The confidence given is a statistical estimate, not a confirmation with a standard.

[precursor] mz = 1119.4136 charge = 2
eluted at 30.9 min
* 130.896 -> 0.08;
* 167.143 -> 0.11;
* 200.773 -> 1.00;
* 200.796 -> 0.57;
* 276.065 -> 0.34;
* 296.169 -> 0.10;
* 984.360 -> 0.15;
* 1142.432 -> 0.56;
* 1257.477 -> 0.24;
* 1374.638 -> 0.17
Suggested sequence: C[Carbamidomethyl]DMTVDC[Carbamidomethyl]VDGTDEAGC[Carbamidomethyl]NYR 60%
Matched peaks:
- 1142.432: y10
- 1257.477: y11
- 276.065: b2

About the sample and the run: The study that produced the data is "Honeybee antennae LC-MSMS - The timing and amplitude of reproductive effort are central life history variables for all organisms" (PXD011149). Derived from Apis mellifera. The study asks why honey bees selected for royal jelly production raise far more queens, focusing on sensory differences in nurse bees. Antennal proteomes of nurse bees from unselected Italian bees and royal jelly bees (3 colonies each) were compared by label-free quantification. Digestion protease: trypsin. Acquired on Q Exactive.